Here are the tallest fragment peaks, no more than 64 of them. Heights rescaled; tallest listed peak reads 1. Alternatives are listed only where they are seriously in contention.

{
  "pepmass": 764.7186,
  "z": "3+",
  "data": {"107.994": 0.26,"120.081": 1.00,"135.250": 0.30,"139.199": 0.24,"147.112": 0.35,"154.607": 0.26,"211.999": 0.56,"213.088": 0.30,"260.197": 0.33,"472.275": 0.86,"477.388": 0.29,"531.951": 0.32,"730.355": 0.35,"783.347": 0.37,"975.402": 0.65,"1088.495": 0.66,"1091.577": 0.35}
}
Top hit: DYHYPDLALLTFLEEPDIK
ID confidence: 90%
Calculated mass: 2291.1362 Da | Matched intensity: 61% | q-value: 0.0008 | Protein: Uncharacterized protein YeaA (yeaA, O34803) | Position in protein: 234-252 | Neutral mass: 2291.134 Da | Order not shown by the fragments: D1-A8, T11-L13, P16-D17
Peak labels:
F immonium 120.08
y1 147.11
y2 260.20
y4 472.28
y6 730.36
b8 975.40
b9 1088.50
y9 1091.58

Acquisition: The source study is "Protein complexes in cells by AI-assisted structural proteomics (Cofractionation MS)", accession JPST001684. The sample originates from Bacillus subtilis subsp. subtilis str. 168. Sample details: strain: 168. The proteins underwent trypsin digestion. The mass spectrometer used for acquisition was Q Exactive.